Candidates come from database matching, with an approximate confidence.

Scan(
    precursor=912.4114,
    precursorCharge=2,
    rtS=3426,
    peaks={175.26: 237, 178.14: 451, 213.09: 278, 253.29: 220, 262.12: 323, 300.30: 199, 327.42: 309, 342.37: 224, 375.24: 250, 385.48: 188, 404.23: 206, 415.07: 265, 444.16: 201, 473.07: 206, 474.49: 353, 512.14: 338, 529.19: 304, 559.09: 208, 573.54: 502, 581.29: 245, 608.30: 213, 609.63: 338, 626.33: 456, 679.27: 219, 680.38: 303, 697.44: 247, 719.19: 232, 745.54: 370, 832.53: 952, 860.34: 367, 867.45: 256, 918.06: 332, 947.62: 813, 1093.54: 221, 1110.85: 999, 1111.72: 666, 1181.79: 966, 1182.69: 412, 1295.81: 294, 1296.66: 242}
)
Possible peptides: {"DANNNNAYDSGDVVLSR": 0.99}
Modified residues: none
Theoretical neutral mass: 1822.8082 Da
Error: +0.0 ppm
Explained intensity: 62%
Bond coverage: 12 of 16
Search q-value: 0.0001
Observed mass: 1822.808 Da
Peak annotations: 175.26 [y1]; 262.12 [y2]; 375.24 [y3]; 415.07 [b4]; 474.49 [y4]; 529.19 [b5]; 573.54 [y5]; 626.33 [b6-NH3]; 697.44 [b7-NH3]; 745.54 [y7]; 832.53 [y8]; 947.62 [y9]; 1093.54 [y10-NH3]; 1110.85 [y10]; 1111.72 [y10 M+1]; 1181.79 [y11]; 1182.69 [y11 M+1]; 1295.81 [y12]; 1296.66 [y12 M+1]

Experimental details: Digestion was done with trypsin. The method of fragmentation was HCD. Fragment masses are of low resolution, good to about 0.5 m/z.